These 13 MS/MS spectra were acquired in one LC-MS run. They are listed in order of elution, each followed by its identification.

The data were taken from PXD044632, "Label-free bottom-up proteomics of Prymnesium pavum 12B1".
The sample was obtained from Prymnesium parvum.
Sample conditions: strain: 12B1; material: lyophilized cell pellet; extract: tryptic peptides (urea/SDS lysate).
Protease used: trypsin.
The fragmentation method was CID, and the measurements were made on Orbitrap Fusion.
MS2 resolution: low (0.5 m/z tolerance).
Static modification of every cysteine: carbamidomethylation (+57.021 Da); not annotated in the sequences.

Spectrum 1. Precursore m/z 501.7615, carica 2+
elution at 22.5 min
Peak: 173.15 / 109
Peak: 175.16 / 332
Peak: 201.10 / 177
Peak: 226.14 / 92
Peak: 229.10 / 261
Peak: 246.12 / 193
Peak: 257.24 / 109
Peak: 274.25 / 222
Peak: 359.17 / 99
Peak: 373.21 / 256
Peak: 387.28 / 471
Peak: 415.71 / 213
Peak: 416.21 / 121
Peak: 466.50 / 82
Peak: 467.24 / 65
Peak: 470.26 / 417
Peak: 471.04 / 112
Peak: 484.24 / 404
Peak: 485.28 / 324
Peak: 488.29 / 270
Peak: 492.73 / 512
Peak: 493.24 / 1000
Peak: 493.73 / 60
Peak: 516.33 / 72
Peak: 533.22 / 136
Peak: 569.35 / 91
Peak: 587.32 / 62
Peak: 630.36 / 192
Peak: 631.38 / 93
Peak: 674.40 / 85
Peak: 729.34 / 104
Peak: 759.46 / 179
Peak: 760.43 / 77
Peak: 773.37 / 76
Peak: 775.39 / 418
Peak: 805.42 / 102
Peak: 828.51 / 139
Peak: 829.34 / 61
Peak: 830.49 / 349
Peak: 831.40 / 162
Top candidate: ATAEEQVVR
Assignment confidence: 99%
Ions assigned:
- precursor-H2O++, 493.24
- b5-H2O+, 484.24
- y7+, 830.49
- y1+, 175.16
- b4+ or y3+, 373.21
- y2+, 274.25
- y7++, 415.71
- y5+ or b6+, 630.36
- y6+, 759.46
- y7+ 13C, 831.40
- b8+, 828.51
- b2+, 173.15
- y2-NH3+, 257.24
- b7+, 729.34
- b3-H2O+, 226.14
- y8++, 466.50
- y6+ 13C, 760.43
- b8+ 13C, 829.34

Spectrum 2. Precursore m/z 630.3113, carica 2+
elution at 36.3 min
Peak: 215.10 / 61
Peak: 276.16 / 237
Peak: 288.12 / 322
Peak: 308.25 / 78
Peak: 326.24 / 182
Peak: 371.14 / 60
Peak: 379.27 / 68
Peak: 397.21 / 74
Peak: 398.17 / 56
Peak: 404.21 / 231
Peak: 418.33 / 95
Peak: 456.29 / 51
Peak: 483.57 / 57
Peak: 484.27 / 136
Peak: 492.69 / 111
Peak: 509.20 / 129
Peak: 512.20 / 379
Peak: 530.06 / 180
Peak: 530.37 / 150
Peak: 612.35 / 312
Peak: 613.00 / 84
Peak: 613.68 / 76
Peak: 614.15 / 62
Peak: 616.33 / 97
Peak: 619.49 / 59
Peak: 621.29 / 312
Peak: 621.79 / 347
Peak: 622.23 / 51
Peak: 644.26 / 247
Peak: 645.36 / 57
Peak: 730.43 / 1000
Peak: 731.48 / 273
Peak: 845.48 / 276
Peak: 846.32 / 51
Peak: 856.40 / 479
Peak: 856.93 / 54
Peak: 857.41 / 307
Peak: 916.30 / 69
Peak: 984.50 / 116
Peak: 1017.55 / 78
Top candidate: ELTADPSQGSVR
Assignment confidence: 90%
Ions assigned:
- y7+, 730.43
- b5-H2O+, 512.20
- precursor-H2O++, 621.79
- y8+, 845.48
- y7+ 13C, 731.48
- b3-H2O+, 326.24
- b5+, 530.37
- y10++, 509.20
- y6-NH3+, 616.33
- y4+, 418.33
- y6-H2O++, 308.25
- y10+, 1017.55
- b4-H2O+, 397.21
- a2+, 215.10
- y8+ 13C, 846.32

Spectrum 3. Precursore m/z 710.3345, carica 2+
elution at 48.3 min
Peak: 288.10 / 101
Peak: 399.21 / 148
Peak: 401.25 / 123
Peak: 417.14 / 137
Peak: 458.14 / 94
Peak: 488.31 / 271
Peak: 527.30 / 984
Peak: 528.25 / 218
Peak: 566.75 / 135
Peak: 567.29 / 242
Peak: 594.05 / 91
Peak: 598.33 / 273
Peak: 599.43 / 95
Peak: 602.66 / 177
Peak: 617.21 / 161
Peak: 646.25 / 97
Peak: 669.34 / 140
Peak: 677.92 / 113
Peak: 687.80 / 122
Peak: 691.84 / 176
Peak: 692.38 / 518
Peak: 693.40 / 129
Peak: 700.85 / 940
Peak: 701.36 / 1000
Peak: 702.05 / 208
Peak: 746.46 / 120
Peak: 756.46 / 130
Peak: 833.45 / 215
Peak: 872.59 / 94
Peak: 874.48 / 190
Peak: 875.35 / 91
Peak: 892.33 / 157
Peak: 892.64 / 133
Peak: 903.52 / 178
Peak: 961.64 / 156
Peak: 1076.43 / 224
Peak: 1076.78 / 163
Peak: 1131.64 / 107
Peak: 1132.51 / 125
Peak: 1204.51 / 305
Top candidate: SQQDQSEESLLR
Assignment confidence: 99%
Ions assigned:
- precursor-H2O++, 701.36
- y10+, 1204.51
- y4+, 488.31
- y9+, 1076.43
- y7+, 833.45
- y5+, 617.21
- y8+, 961.64
- y7++, 417.14
- b10+, 1132.51
- y3+, 401.25
- y6+, 746.46
- y2+, 288.10

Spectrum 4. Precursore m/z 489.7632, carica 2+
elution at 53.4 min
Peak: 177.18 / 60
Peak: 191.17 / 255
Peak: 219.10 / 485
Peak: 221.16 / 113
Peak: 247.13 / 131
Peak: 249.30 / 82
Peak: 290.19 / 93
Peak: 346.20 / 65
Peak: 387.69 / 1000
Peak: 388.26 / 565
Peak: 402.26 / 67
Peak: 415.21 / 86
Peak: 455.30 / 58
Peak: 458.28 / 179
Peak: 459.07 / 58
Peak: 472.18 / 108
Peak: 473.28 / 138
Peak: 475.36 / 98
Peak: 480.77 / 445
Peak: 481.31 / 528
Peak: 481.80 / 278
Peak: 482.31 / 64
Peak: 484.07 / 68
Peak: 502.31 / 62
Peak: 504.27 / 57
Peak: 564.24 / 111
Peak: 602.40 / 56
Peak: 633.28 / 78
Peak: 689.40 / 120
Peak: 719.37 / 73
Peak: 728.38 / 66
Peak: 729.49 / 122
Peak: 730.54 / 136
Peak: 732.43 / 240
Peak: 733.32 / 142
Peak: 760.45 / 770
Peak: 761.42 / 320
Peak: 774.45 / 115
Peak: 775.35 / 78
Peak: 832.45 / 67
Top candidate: AFADTAAALK
Assignment confidence: 99%
Ions assigned:
- y8+, 760.45
- b2+, 219.10
- precursor-H2O++, 480.77
- y8+ 13C, 761.42
- a2+, 191.17
- y5+, 473.28
- y7+, 689.40
- b3+, 290.19
- b8+, 719.37
- y4+, 402.26
- b9+, 832.45
- y5-H2O+, 455.30

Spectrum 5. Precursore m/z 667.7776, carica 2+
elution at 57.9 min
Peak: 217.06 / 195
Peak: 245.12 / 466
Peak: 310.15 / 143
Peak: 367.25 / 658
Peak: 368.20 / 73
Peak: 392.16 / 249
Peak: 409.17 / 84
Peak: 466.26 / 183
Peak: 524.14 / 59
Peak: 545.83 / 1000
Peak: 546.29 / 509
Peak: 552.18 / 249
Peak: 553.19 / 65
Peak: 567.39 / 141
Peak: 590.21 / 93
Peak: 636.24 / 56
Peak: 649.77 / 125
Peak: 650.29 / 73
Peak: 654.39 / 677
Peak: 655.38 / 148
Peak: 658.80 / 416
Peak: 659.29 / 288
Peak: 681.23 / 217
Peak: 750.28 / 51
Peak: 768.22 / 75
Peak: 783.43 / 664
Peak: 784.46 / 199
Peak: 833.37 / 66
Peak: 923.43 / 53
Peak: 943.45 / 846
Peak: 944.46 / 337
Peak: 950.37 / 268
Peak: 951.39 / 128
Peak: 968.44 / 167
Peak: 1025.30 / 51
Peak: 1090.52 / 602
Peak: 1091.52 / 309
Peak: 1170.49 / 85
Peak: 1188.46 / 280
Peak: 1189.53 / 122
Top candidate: DEFCESTVGYK
Assignment confidence: 99%
Ions assigned:
- y9++, 545.83
- y8+, 943.45
- y6+, 654.39
- y7+, 783.43
- y3+, 367.25
- y9+, 1090.52
- b2+, 245.12
- precursor-H2O++, 658.80
- y8+ 13C, 944.46
- y9+ 13C, 1091.52
- b10+, 1188.46
- b8-H2O+, 950.37
- b3+, 392.16
- b4+, 552.18
- b5+, 681.23
- y7+ 13C, 784.46
- a2+, 217.06
- y4+, 466.26
- b8+, 968.44
- y6+ 13C, 655.38
- y2+, 310.15
- y5+, 567.39
- b8-H2O+ 13C, 951.39
- b10+ 13C, 1189.53
- b10-H2O+, 1170.49
- b6+, 768.22
- y3+ 13C, 368.20
- b4+ 13C, 553.19
- a4+, 524.14
- y6-H2O+, 636.24
- b9+, 1025.30
- b6-H2O+, 750.28

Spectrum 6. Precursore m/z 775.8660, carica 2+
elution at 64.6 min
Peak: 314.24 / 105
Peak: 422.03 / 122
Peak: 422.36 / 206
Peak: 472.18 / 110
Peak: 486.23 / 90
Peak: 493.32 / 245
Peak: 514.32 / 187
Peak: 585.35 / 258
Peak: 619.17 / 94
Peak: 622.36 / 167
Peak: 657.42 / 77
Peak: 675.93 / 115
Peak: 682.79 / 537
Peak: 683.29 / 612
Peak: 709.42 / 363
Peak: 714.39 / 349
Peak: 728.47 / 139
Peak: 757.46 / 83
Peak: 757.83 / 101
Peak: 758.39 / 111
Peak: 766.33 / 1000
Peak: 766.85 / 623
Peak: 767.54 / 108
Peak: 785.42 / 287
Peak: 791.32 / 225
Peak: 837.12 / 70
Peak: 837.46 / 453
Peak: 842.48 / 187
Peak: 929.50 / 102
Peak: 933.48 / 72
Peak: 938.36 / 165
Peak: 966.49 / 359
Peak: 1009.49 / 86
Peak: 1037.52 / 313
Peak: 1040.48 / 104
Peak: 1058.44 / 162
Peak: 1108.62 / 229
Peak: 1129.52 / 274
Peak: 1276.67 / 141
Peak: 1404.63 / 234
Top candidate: AELEAAEAGSEAFQK
Assignment confidence: 99%
Ions assigned:
- y7+, 766.33
- precursor-H2O++, 766.85
- y8+, 837.46
- y6+, 709.42
- y9+, 966.49
- b7+, 714.39
- y10+, 1037.52
- b8+, 785.42
- b12+, 1129.52
- b6+, 585.35
- y4+, 493.32
- b14+, 1404.63
- y11+, 1108.62
- y3+, 422.36
- b9+, 842.48
- b5+, 514.32
- y5+, 622.36
- b11+, 1058.44
- b13+, 1276.67
- y13++, 675.93
- b3+, 314.24
- b11-H2O+, 1040.48
- b10+, 929.50
- a5+, 486.23
- a8+, 757.46

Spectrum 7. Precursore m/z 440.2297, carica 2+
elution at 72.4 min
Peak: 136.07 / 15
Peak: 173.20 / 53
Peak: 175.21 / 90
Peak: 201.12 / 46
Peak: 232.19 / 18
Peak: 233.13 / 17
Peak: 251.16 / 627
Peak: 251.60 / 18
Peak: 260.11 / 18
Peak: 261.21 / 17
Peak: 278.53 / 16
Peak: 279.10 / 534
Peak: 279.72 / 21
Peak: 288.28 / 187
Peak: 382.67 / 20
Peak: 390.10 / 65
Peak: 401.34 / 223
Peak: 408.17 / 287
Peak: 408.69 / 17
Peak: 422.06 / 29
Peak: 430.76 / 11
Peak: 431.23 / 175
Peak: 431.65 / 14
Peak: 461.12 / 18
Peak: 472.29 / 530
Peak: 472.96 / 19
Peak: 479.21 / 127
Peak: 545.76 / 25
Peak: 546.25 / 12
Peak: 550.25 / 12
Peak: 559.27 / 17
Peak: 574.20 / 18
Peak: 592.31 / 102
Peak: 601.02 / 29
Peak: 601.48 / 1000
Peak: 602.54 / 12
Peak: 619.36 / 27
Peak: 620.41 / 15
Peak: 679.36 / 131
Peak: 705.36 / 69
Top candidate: DYEALLR
Assignment confidence: 99%
Ions assigned:
- y5+, 601.48
- a2+, 251.16
- b2+, 279.10
- y4+, 472.29
- b3+, 408.17
- y3+, 401.34
- y2+, 288.28
- precursor-H2O++, 431.23
- b4+, 479.21
- b5+, 592.31
- y1+, 175.21
- b6+, 705.36
- b3-H2O+, 390.10
- y5+ 13C, 602.54

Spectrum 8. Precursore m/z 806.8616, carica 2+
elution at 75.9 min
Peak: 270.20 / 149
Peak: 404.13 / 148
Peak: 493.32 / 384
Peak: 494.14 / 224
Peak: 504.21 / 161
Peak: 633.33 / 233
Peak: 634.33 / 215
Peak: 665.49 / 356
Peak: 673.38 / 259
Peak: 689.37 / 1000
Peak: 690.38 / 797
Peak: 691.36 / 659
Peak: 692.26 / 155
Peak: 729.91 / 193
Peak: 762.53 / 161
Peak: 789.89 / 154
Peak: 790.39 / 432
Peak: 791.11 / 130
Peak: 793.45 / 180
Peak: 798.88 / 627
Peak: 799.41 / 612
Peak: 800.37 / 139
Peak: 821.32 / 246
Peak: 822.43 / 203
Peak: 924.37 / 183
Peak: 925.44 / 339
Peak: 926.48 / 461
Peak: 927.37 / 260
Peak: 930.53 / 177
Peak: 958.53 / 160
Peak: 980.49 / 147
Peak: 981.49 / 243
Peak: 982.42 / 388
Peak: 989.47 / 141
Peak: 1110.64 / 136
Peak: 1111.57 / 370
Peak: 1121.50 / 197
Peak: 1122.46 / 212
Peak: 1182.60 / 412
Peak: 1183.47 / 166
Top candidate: GVLYAECMPVGTCR
Assignment confidence: 90%
Ions assigned:
- y6+, 689.37
- y4+, 493.32
- b6+, 633.33
- b8+, 924.37
- b7+, 793.45
- b5+, 504.21
- b3+, 270.20
- y8+, 980.49

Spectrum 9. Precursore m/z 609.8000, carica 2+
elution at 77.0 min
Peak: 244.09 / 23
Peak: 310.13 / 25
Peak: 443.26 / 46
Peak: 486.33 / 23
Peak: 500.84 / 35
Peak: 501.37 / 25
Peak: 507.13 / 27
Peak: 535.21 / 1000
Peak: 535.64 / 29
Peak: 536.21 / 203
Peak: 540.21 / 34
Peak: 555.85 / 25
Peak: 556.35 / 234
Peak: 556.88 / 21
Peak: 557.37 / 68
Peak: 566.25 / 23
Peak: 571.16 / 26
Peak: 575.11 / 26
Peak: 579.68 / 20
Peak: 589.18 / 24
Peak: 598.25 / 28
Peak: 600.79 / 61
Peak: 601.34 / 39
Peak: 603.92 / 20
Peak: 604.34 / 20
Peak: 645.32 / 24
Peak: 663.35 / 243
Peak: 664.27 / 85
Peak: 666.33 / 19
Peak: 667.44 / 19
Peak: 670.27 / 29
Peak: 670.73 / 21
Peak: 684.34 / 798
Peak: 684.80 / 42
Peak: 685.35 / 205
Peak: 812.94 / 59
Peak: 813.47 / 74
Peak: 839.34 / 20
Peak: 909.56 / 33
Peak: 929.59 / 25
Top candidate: IDDVIQPGAYQ
Assignment confidence: 90%
Ions assigned:
- y5+, 535.21
- b6+, 684.34
- y6+, 663.35
- b5+, 556.35
- y6+ 13C, 664.27
- b4+, 443.26
- b9+, 909.56
- y2+, 310.13
- y6-H2O+, 645.32
- b6-H2O+, 666.33

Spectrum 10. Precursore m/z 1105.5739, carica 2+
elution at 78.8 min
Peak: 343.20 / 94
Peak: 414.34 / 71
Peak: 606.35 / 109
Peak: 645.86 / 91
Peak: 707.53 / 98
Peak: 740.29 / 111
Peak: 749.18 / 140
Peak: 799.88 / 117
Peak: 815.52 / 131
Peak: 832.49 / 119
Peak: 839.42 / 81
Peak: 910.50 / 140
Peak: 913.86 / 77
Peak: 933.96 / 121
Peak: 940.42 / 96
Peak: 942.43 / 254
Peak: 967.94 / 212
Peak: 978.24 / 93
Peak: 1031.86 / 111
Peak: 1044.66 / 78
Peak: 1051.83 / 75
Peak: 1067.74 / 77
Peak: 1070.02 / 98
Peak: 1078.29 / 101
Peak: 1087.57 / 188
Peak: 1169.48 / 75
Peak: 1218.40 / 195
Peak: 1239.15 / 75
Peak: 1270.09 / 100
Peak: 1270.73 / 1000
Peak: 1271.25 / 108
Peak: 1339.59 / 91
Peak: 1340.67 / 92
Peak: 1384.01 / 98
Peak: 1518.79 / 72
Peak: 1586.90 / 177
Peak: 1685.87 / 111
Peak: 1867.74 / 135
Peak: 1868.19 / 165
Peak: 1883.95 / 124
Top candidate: GVVAPTVTSQPELVM(+15.99)AEAAPAR
Assignment confidence: 90%
Ions assigned:
- y12+, 1270.73
- y18++, 942.43
- y15+, 1586.90
- b19+, 1868.19
- y8-NH3+, 815.52
- y18+, 1883.95
- y8+, 832.49
- y16+, 1685.87
- b7-H2O+, 606.35
- b8-H2O+, 707.53
- b10+, 940.42
- y3+, 343.20
- y19++, 978.24
- y10+, 1044.66
- y4+, 414.34

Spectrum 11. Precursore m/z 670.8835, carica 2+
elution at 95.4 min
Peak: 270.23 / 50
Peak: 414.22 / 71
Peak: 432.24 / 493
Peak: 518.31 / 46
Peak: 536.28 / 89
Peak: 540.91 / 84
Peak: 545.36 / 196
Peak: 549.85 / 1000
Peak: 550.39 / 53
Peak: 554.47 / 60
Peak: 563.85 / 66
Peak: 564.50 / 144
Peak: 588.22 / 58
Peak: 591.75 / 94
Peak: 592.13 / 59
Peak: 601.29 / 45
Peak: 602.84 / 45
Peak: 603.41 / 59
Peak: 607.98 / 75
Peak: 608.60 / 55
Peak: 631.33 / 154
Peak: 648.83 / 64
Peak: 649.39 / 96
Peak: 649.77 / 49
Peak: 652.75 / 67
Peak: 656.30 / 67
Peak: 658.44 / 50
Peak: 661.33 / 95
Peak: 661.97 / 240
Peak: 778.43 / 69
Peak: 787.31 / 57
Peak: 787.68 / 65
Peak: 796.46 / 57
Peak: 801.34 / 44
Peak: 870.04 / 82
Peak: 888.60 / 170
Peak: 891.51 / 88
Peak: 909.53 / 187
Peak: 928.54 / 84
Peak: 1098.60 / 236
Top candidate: ELPLTIELPTSK
Assignment confidence: 90%
Ions assigned:
- y10++, 549.85
- y4+, 432.24
- precursor-H2O++, 661.97
- y10+, 1098.60
- y5+, 545.36
- b8+, 909.53
- y8+, 888.60
- b6-H2O+, 649.39
- b5-H2O+, 536.28
- b8-H2O+, 891.51
- y10-H2O++, 540.91
- y4-H2O+, 414.22
- b7-H2O+, 778.43
- y6-H2O+, 656.30
- b5+, 554.47
- b7+, 796.46

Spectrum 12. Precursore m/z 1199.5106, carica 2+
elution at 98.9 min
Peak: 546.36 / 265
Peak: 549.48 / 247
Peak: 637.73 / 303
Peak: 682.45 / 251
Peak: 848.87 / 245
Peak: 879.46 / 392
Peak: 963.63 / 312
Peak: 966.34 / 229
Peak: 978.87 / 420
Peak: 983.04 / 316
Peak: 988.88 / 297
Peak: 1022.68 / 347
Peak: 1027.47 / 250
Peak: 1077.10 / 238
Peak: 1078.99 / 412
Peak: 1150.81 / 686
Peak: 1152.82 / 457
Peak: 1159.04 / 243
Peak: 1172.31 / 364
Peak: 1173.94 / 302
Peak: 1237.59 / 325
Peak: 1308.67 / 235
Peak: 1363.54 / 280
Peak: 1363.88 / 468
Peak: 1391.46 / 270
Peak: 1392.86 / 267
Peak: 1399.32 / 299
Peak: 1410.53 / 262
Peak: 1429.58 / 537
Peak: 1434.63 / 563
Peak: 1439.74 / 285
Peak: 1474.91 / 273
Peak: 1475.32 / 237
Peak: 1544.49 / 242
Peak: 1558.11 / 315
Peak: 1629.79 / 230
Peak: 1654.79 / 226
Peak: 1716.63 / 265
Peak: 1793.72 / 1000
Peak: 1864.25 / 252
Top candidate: LSLQYGM(+15.99)CCIEEDTSGLYDK
Assignment confidence: 90%
Ions assigned:
- y15+, 1793.72
- y12+, 1429.58
- y16++, 978.87
- b14+, 1716.63
- y6+, 682.45
- y9+, 1027.47

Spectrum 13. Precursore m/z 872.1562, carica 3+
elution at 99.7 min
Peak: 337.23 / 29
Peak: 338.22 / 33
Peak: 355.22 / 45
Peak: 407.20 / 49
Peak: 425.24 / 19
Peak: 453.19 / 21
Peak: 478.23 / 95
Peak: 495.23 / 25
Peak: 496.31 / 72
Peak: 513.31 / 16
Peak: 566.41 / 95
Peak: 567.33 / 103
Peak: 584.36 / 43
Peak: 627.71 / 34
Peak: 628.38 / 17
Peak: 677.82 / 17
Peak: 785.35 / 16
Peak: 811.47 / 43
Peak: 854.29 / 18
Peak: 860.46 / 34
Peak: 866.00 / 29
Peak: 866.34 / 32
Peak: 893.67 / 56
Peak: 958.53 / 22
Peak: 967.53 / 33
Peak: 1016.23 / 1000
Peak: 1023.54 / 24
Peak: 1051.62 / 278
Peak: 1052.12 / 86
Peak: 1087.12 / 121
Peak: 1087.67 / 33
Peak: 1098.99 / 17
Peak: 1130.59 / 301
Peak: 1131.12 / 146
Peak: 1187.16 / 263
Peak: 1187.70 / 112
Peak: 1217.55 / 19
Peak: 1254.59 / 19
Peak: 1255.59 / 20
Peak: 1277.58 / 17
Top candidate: QLISAAPGAITLLVSRPDAAAPTGAPR
Assignment confidence: 90%
Ions assigned:
- y21++, 1016.23
- y24++, 1130.59
- y22++, 1051.62
- y25++, 1187.16
- y23++, 1087.12
- b6-NH3+, 567.33
- b6-H2O+, 566.41
- b5-NH3+, 496.31
- b18-H2O++, 893.67
- b3+, 355.22
- y9+, 811.47
- b6+, 584.36
- b3-NH3+, 338.22
- y20++, 967.53
- precursor-H2O+++, 866.34
- b3-H2O+, 337.23
- b5-H2O+, 495.23
- y20-H2O++, 958.53
- b5+, 513.31